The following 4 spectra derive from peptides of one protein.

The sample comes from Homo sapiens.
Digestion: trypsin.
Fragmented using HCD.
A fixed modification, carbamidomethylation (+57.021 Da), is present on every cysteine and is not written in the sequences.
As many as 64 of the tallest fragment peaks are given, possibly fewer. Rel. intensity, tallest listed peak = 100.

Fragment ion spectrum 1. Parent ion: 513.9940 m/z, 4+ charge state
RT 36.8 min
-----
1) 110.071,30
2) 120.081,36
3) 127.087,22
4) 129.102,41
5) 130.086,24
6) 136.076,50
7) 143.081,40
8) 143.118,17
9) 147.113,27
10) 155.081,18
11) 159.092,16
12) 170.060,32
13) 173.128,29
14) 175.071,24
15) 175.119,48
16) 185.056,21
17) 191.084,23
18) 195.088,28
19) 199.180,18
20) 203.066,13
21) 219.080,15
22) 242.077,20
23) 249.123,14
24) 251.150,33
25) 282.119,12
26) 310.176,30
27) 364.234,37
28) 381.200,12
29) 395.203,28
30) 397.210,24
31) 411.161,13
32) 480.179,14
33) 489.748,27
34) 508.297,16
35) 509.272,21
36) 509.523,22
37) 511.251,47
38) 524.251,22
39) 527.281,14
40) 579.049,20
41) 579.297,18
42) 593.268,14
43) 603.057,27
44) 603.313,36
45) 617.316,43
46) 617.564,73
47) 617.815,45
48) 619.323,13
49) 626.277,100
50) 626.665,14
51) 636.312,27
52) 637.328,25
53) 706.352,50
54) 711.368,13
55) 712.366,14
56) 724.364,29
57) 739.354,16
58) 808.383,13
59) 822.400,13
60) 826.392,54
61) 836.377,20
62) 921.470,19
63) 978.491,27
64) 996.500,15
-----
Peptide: IIHGSESMDSGISLDNSYK (secure)
Peak identities:
110.07 → imm H
129.10 → y1-18
130.09 → y1-17
136.08 → imm Y
147.11 → y1
175.07 → int. DS-28
185.06 → int. DS-18
191.08 → int. SM-28
195.09 → int. HG
199.18 → a2
203.07 → int. DS
219.08 → int. SM
251.15 → int. IH
282.12 → int. HGS
310.18 → y2
364.23 → b3
395.20 → int. IHGS
397.21 → y3
411.16 → int. HGSE
489.75 → y9-18^2+
511.25 → y4
619.32 → b6-18
626.28 → y5
637.33 → b6
706.35 → b7-18
724.36 → b7
739.35 → y6
808.38 → y7-18
826.39 → y7
921.47 → y8-18
978.49 → y9-18
996.50 → y9

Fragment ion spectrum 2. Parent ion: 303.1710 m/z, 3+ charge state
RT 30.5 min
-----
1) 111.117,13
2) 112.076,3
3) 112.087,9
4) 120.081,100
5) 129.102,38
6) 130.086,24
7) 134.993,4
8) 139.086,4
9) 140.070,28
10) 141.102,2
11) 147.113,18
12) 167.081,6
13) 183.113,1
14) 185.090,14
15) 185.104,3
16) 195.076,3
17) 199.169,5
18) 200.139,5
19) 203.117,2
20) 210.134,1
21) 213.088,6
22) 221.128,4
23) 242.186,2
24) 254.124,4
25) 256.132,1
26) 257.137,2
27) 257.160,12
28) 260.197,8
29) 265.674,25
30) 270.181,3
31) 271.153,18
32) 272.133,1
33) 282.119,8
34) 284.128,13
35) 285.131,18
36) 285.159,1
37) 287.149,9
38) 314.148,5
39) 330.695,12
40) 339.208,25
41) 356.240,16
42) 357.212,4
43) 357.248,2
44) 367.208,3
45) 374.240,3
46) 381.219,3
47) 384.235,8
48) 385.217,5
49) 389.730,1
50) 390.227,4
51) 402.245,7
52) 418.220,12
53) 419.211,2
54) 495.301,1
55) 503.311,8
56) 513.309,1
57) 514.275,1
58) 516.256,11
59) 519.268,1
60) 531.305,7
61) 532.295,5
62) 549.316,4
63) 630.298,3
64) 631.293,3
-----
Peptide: ETFRNLK (secure)
Peak identities:
112.09 → imm R-17
120.08 → imm F
129.10 → y1-18
130.09 → y1-17
147.11 → y1
213.09 → b2-18
242.19 → y2-18
257.16 → y4-17^2+
260.20 → y2
265.67 → y4^2+
271.15 → int. RN
330.70 → y5-17^2+
339.21 → y5^2+
357.21 → y3-17
374.24 → y3
381.22 → y6-17^2+
384.24 → int. RNL
389.73 → y6^2+
418.22 → int. FRN
513.31 → y4-17
516.26 → b4-18
519.27 → int. TFRN
531.31 → int. FRNL
630.30 → b5-18

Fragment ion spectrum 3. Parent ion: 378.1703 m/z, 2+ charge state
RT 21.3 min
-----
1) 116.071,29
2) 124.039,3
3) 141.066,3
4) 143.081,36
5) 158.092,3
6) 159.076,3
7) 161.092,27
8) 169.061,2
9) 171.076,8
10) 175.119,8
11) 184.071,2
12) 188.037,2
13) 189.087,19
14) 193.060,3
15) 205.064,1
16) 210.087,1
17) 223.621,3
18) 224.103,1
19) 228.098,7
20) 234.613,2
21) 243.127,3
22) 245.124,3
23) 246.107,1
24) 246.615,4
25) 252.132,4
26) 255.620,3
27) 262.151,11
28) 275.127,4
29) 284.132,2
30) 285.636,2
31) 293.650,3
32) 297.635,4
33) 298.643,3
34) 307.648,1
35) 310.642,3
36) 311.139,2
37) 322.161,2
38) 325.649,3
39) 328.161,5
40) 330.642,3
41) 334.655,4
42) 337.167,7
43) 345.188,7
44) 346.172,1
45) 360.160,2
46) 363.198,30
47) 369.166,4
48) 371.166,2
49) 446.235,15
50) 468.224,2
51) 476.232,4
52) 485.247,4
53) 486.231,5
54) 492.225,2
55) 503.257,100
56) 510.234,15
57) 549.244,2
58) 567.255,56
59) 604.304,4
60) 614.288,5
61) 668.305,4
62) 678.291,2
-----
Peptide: STGM(ox)TSR (secure)
Peak identities:
141.07 → int. TG-18
158.09 → y1-17
159.08 → int. TG
161.09 → a2
171.08 → b2-18
175.12 → y1
189.09 → b2
205.06 → int. GM(ox)
223.62 → y4-64^2+
228.10 → b3-18
245.12 → y2-17
246.11 → b3
246.62 → y4-18^2+
252.13 → y5-64^2+
255.62 → y4^2+
262.15 → y2
275.13 → y5-18^2+
284.13 → y5^2+
325.65 → y6-18^2+
334.66 → y6^2+
345.19 → y3-18
346.17 → y3-17
363.20 → y3
369.17 → precursor-18^2+
446.24 → y4-64
492.23 → y4-18
503.26 → y5-64
510.23 → y4
549.24 → y5-18
567.26 → y5
604.30 → y6-64
668.31 → y6

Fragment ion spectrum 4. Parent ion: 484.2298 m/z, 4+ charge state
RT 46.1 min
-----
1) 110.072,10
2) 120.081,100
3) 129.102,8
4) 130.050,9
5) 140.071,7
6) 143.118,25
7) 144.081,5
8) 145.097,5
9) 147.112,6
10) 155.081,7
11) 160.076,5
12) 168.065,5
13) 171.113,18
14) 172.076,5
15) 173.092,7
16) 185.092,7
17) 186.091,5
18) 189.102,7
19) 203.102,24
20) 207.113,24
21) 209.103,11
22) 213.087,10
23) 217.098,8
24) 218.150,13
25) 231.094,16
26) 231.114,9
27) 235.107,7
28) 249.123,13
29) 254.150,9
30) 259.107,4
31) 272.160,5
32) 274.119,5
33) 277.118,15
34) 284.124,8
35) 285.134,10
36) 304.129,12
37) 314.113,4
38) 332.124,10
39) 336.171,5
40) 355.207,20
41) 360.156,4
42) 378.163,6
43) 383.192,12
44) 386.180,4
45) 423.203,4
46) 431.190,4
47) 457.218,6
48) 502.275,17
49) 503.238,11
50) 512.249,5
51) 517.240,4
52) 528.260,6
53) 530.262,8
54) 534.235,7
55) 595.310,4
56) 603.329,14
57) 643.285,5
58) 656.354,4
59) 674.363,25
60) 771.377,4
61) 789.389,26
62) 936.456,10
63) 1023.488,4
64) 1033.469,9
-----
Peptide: VATEFESFSFDATFHAK (secure)
Peak identities:
110.07 → imm H
120.08 → imm F
129.10 → y1-18
143.12 → a2
145.10 → int. AT-28
147.11 → y1
155.08 → int. AT-18
171.11 → b2
173.09 → int. AT
207.11 → int. SF-28
209.10 → int. HA
217.10 → int. SF-18
218.15 → y2
231.11 → int. TF-18
235.11 → int. SF
249.12 → int. TF
254.15 → b3-18
259.11 → int. EF-18
272.16 → b3
277.12 → int. EF
285.13 → int. FH
355.21 → y3
360.16 → int. TEF-18
378.16 → int. TEF
383.19 → b4-18
386.18 → int. TFH
457.22 → int. ATFH
502.28 → y4
503.24 → y9-18^2+
512.25 → y9^2+
530.26 → b5-18
603.33 → y5
656.35 → y6-18
674.36 → y6
771.38 → y7-18
789.39 → y7
936.46 → y8
1023.49 → y9

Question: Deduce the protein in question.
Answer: Caspase-3 (CASP3, P42574).

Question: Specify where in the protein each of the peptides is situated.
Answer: IIHGSESMDSGISLDNSYK (20-38), STGMTSR (58-64), ETFRNLK (76-82), VATEFESFSFDATFHAK (243-259).

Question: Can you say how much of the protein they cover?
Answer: covered=50; length=277 residues; coverage=18%